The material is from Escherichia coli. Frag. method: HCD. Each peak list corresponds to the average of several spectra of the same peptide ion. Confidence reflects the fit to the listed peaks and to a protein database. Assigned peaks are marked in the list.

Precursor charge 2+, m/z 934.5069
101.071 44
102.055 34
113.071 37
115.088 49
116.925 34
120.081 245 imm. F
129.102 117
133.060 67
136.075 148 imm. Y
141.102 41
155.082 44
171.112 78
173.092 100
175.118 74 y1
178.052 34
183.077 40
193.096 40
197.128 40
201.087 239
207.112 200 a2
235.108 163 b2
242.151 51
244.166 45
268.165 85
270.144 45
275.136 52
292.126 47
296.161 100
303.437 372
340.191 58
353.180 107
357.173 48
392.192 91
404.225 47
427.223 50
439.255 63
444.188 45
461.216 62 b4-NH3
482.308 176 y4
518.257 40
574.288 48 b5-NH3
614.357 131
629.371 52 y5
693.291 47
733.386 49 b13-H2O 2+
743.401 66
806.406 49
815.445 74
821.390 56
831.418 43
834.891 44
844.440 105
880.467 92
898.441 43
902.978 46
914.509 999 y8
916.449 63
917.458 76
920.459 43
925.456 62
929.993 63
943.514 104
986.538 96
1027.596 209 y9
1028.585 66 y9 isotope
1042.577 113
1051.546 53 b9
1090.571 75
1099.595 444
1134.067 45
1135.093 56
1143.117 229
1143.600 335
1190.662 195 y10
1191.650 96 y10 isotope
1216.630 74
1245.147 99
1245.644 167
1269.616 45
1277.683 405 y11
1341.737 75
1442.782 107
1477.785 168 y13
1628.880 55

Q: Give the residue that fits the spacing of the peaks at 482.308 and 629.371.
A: The difference is 147.063, which corresponds to phenylalanine (F), residue mass 147.068.

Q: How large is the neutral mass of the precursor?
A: First m/z − 1.00728, then × 2: 1866.999 Da.

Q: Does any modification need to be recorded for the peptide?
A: None to report.

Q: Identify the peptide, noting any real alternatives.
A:
1. SFRSLSYIPSTFPPLR (confidence 99%)